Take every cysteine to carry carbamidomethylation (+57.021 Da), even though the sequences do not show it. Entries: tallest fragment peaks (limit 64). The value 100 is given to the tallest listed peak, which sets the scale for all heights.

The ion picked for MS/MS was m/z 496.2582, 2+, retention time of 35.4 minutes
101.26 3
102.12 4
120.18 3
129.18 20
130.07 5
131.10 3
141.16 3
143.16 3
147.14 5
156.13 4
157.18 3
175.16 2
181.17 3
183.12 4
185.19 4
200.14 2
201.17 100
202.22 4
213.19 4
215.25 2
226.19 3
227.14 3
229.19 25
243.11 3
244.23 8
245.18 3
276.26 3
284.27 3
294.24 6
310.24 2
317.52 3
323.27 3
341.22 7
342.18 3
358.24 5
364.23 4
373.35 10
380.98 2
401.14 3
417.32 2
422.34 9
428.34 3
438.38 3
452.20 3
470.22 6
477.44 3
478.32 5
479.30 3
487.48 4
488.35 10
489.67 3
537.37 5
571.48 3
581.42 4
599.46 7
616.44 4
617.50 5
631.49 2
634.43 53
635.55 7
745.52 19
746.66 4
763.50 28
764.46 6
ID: DIEPDKFK (99%)
PTMs: none; Precursor error: -0.4 ppm; Explained intensity: 65%; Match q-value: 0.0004; Measured neutral mass: 990.502 Da
Peak labels:
* 120.18 = imm. F
* 129.18 = y1-H2O
* 147.14 = y1
* 201.17 = a2
* 229.19 = b2
* 276.26 = y2-H2O
* 294.24 = y2
* 358.24 = b3
* 373.35 = y6-H2O++
* 422.34 = y3
* 537.37 = y4
* 616.44 = y5-H2O
* 634.43 = y5
* 635.55 = y5 iso1
* 745.52 = y6-H2O
* 746.66 = y6-H2O iso1
* 763.50 = y6
* 764.46 = y6 iso1

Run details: Enzymatic digestion was performed using trypsin. Method used for fragmentation: HCD. Low-resolution MS/MS; allow 0.5 m/z on fragment masses.